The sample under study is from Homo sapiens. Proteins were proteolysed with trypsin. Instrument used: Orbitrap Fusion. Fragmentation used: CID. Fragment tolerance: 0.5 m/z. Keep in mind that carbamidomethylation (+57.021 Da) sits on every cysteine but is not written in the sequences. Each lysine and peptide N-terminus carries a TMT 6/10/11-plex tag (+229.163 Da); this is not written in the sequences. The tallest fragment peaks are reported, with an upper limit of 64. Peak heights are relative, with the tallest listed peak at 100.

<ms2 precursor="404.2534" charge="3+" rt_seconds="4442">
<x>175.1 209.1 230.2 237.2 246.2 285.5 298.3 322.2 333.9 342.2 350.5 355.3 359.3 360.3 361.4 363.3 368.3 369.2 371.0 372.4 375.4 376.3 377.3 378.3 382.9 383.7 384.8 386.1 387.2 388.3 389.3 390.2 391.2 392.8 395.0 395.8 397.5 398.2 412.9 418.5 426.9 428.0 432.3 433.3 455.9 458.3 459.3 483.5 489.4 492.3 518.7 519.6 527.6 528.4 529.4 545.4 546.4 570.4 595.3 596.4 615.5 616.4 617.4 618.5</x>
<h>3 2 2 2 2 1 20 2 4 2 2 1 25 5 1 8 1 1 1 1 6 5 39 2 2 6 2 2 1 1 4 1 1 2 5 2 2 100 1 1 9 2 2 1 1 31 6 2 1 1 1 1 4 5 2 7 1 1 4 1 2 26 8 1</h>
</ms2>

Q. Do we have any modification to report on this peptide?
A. None to report.

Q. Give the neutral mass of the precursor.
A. It comes to 1209.738 Da, via (m/z − 1.00728) × 3.

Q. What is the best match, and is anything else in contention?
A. TTLAHVIAR (prob. 99%)

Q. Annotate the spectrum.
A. {"y1": 175.1, "y2": 246.2, "y3": 359.3, "y4": 458.3, "y5": 595.3, "y5^2": 298.3, "y6^2": 333.9, "b2": 432.3, "b3": 545.4, "b4": 616.4, "b5^2": 377.3, "b6^2": 426.9, "precursor-18^3": 398.2, "y3 isotope": 360.3, "y4 isotope": 459.3, "b3 isotope": 546.4, "y5 isotope": 596.4, "b4 isotope": 617.4}

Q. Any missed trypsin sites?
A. It has none.

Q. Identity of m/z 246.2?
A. m/z 246.2: y2, the last 2 residues (AR), charge 1+.

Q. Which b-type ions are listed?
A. b2, b3, b4, b5 and b6.

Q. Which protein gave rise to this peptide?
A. Chromosome transmission fidelity protein 18 homolog (CHTF18, Q8WVB6), residues 381 to 389.